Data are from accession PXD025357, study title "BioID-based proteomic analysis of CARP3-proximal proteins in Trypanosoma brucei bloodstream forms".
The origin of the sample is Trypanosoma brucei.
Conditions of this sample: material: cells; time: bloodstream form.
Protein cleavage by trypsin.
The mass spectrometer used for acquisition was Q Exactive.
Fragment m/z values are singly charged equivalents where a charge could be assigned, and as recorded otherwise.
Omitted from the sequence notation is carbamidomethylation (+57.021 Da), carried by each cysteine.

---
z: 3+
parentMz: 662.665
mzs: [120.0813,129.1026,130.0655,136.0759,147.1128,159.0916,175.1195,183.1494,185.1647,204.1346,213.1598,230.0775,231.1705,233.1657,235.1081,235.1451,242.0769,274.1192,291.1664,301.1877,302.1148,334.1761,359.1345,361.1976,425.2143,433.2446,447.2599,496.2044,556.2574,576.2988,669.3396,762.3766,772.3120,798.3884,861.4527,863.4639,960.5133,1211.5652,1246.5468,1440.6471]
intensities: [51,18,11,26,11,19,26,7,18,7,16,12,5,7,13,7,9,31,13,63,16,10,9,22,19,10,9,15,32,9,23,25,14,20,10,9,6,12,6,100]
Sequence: VISFVPPDGEFELMSYR
Match probability: 90%
Elemental formula: C92H136N20O27S
Calculated mass: 1984.9605 Da
Protein's organism: Trypanosoma brucei
Observed mass: 1984.973 Da
Ion assignments:
Imm-F: 120.0813
Imm-Y: 136.0759
y_1: 175.1195
a_2: 185.1647
b_2: 213.1598
internal-SF: 235.1081
internal-SFV: 334.1761
y_3: 425.2143
b_4: 447.2599
internal-PPDGE: 496.2044
y_4: 556.2574
y_5: 669.3396
y_6: 798.3884
y_10: 1246.5468
y_12: 1440.6471